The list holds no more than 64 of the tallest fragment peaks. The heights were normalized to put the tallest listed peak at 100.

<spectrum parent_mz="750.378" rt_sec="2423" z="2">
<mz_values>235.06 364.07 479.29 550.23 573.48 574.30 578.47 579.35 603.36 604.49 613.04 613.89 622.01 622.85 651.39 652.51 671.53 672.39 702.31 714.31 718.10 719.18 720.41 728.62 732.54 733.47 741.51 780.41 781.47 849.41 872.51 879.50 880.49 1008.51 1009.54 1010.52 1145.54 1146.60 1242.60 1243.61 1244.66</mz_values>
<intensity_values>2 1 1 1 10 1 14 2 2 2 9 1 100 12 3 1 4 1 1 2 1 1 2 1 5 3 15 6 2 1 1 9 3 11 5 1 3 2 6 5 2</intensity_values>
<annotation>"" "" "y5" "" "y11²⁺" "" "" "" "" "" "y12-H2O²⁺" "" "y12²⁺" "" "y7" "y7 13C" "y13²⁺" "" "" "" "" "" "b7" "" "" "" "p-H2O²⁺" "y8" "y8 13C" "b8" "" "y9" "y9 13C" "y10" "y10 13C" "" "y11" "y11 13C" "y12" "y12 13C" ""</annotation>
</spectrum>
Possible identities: {"GTVPHEVETAFGGAK": "very strong"}
Mods: none; Share of listed intensity explained: 78%; Cleavages seen: 8 of 14; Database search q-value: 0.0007

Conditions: The proteins were cleaved with trypsin. Instrument: LTQ Orbitrap Velos (fragmentation by CID). The fragment scans are low resolution (about ±0.5 m/z).